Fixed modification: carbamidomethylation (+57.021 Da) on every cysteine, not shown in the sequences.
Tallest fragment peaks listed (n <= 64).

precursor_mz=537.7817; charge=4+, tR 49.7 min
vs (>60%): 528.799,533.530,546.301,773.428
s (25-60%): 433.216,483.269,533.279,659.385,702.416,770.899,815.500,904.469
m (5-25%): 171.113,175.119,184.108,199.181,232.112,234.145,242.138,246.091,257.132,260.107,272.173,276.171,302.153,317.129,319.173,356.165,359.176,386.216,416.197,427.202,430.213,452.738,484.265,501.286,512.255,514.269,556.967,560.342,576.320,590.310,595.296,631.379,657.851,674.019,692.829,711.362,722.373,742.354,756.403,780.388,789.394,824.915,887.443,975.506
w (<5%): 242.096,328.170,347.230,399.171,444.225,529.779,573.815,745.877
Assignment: QGFFKPEYGRPSLSAPNPR (99%)
Mods: none
Formula: C98H146N28O27
Calculated mass: 2147.0912 Da
Share of listed intensity explained: 31%
Bonds covered: 10 of 18
Order not shown by the fragments: G2-F4, G9-A15
Fragment assignments: {"y1": 175.119, "y2": 272.173, "y3": 386.216, "y4": 483.269, "y4++": 242.138, "y11++": 576.320, "y12++": 657.851, "y13++": 722.373, "y14++": 770.899, "y14+++": 514.269, "y15+++": 556.967, "y18+++": 674.019, "b5-H2O": 590.310, "b13-NH3++": 745.877, "b14-NH3++": 789.394, "b15-NH3++": 824.915, "precursor-H2O++++": 533.279, "precursor-NH3++++": 533.530}
Probably co-isolated: VAMNILNSGR, charge 2, m/z 537.79; its peaks: b2 171.113, b3 302.153, y3 319.173, b4 416.197, y4 433.216, y5 546.301, y6 659.385, y7 773.428, y8 904.469, y9 975.506

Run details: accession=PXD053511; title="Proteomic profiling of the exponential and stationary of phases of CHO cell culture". The sample is from Cricetulus griseus. The sample: strain: CHO-K1GS (non-antibody producing); material: cell pellet; medium: CD FortiCHO with 4 mM L-glutamine; treatment: cycloheximide before harvest; dose: 100 µg/ml for 5 min; time: 96 h (exponential phase). Proteins were subjected to digestion with trypsin. The instrument was Orbitrap Eclipse, and the fragmentation method was HCD.